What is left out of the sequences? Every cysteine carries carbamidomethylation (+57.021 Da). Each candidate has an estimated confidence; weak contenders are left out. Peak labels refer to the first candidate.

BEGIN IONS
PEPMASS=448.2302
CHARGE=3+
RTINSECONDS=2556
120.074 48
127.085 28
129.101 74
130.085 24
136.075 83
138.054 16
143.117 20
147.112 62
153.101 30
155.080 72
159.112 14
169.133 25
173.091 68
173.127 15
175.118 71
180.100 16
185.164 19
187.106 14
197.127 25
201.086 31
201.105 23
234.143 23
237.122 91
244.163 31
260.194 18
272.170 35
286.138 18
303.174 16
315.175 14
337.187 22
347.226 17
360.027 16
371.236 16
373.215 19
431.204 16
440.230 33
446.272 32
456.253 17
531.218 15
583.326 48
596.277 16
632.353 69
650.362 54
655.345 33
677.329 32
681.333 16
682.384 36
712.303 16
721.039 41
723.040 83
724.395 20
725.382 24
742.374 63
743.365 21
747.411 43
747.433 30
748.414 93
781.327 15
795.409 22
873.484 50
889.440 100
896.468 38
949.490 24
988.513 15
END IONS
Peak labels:
889.440	y8
129.101	y1-H2O
173.091	a2
742.374	y7
147.112	y1
655.345	y6
201.086	b2
130.085	y1-NH3
260.194	y2
988.513	y9
ID: AEGPVFSSGHNLK (prob. 0.99)
Modifications: none; Calculated mass: 1341.6677 Da; Error: +0.8 ppm; Bonds covered: 7 of 12; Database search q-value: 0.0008; Protein match: Enoyl-CoA hydratase domain-containing protein 3, mitochondrial (g.7719, A0A1B6GNN5); Stretches of unproven order: A1-E2, G3-P4, S8-N11

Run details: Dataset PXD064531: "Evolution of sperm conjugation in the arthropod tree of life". Recorded for this sample: organism: Cuerna striata; material: spermatostyles (pooled from several males); extract: SDS-PAGE gel slice, in-gel tryptic digest; fraction: gel slice 3. The peptides come from proteins digested with trypsin. Spectra from Orbitrap Fusion Lumos.